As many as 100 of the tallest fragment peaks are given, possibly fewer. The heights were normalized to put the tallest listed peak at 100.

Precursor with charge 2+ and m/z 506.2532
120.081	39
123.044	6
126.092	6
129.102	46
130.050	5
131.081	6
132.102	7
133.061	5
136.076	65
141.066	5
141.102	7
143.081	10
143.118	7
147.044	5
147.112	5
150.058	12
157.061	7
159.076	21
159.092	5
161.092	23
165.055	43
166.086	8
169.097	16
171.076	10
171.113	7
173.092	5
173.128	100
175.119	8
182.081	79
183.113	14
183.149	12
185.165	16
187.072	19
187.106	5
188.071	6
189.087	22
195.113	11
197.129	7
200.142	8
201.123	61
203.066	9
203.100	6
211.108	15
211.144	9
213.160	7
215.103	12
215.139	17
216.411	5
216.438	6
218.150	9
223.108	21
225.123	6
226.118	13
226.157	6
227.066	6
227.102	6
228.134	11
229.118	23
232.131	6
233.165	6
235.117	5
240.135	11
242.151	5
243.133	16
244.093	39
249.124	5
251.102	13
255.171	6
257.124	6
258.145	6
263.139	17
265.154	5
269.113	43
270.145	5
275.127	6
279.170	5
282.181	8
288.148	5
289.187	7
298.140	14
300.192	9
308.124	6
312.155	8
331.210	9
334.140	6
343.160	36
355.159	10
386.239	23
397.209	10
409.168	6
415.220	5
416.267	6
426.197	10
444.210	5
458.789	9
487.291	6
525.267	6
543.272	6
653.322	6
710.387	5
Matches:
* SLVDQVTSY	0.99
Modifications: none | Elemental formula: C44H70N10O17 | Precursor mass error: -0.2 ppm | Intensity explained: 34% | Bond coverage: 6 of 8 | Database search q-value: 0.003 | Observed mass: 1010.492 Da | Specificity: one end was not made by the enzyme | Order not fixed by the main ion series: S1-L2, V6-T7
Explained peaks: [(136.076, "immonium Y"), (173.128, "a2+"), (182.081, "y1+"), (183.113, "b2-H2O+"), (201.123, "b2+"), (251.102, "y2-H2O+"), (269.113, "y2+"), (282.181, "b3-H2O+"), (300.192, "b3+"), (343.160, "int. VDQ"), (397.209, "b4-H2O+"), (415.220, "b4+"), (444.210, "int. DQVT"), (525.267, "b5-H2O+"), (543.272, "b5+")]

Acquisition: The peptides result from digestion with trypsin. Spectra from Q Exactive.